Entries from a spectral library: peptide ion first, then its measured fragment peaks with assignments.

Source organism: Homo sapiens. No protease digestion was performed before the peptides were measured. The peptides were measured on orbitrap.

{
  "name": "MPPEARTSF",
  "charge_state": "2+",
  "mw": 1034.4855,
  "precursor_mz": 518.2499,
  "peaks": [[110.071, 15], [116.071, 6], [120.081, 16, "F immonium"], [127.087, 4], [129.102, 22], [133.086, 10], [136.076, 43], [142.110, 5], [147.113, 5], [155.082, 7], [165.055, 22], [166.086, 4, "y1"], [169.134, 3], [171.077, 4], [173.092, 4], [173.129, 4], [181.097, 6], [182.081, 57], [183.113, 3], [187.108, 2], [187.144, 5], [197.129, 3], [199.108, 7], [201.087, 5], [201.105, 10, "a2"], [201.124, 4], [203.081, 7], [215.139, 17], [221.081, 4], [223.108, 14], [227.029, 4], [227.103, 8], [237.123, 3], [237.135, 3], [251.103, 6], [268.131, 3], [269.114, 30], [272.161, 5], [285.228, 13], [298.140, 2, "internal PEA"], [299.062, 4], [316.150, 6], [353.229, 4], [370.227, 3], [379.196, 4], [394.214, 2], [404.203, 10, "y7++"], [436.224, 3], [437.214, 6], [444.737, 5], [454.241, 5, "internal PEAR"], [481.241, 2], [482.272, 4], [484.288, 4], [495.257, 3], [509.237, 9], [510.268, 2, "y4"], [520.255, 3], [525.314, 3], [537.278, 6], [553.308, 2], [555.289, 8, "internal PEART"], [555.363, 2], [581.304, 22, "y5"], [583.354, 3], [610.330, 12], [610.367, 2], [619.319, 3], [626.362, 19], [636.301, 4], [636.345, 31], [640.381, 3], [654.357, 49], [660.330, 9], [665.326, 4], [668.371, 5], [692.421, 8], [695.421, 11], [707.333, 4], [710.347, 17, "y6"], [720.414, 16], [737.396, 3], [739.446, 67], [755.405, 3], [757.387, 3], [767.441, 25], [774.390, 4], [789.387, 5, "y7-H2O"], [790.374, 3, "y7-NH3"], [807.400, 100, "y7"], [808.463, 4], [826.481, 17], [835.478, 4], [836.465, 8], [854.472, 6], [865.456, 5], [870.025, 2], [904.452, 42, "y8"], [936.481, 5], [1035.540, 13]]
}
Conf.: 0.99